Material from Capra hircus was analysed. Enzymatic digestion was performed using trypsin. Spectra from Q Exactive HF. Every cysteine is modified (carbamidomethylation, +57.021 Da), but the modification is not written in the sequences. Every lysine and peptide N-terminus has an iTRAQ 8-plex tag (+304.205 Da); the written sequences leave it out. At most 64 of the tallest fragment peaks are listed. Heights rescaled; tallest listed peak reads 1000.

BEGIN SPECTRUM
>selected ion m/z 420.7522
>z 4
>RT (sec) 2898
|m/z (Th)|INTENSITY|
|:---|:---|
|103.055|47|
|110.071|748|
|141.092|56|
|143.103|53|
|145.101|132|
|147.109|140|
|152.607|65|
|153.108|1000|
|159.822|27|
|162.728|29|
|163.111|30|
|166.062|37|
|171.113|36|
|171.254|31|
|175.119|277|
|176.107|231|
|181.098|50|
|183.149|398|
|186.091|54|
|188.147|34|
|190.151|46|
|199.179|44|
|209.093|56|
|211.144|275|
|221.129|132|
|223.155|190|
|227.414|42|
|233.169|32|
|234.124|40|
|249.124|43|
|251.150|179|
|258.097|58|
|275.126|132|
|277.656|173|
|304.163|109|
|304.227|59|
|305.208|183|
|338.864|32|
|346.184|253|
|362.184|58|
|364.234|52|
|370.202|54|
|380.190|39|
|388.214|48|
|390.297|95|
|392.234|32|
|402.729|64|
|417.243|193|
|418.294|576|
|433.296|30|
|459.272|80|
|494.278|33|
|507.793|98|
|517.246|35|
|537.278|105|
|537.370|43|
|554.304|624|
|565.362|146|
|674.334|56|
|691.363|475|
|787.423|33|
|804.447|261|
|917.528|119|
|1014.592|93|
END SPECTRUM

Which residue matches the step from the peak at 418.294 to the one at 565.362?
The residue mass of phenylalanine (F) is 147.068, which matches the gap of 147.068.

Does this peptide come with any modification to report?
No, none.

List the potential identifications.
IFTPLLHHIER
ID confidence: high

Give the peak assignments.
y1 +R 175.119; y2 +E 304.163; y3 +I 417.243; y4 +H 554.304; y4++ 277.656; y5 +H 691.363; y5++ 346.184; y6 +L 804.447; y6++ 402.729; y7 +L 917.528; y7++ 459.272; y8 +P 1014.592; y8++ 507.793; y8+++ 338.864; b1 +I 418.294; b2 +F 565.362; y4-NH3 537.278; y5-NH3 674.334; y6-NH3 787.423; a1 390.297; a2 537.370; int. PL-CO 183.149; int. PL 211.144; int. FT-CO 221.129; int. LH-CO 223.155; int. FT 249.124; int. LH 251.150; int. HH 275.126; int. HIE-H2O 362.184; int. LLH 364.234; int. HIE 380.190; imm. H 110.071

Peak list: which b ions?
b1 and b2.

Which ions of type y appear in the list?
y1, y2, y3, y4, y5, y6, y7 and y8.

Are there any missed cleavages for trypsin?
There are none.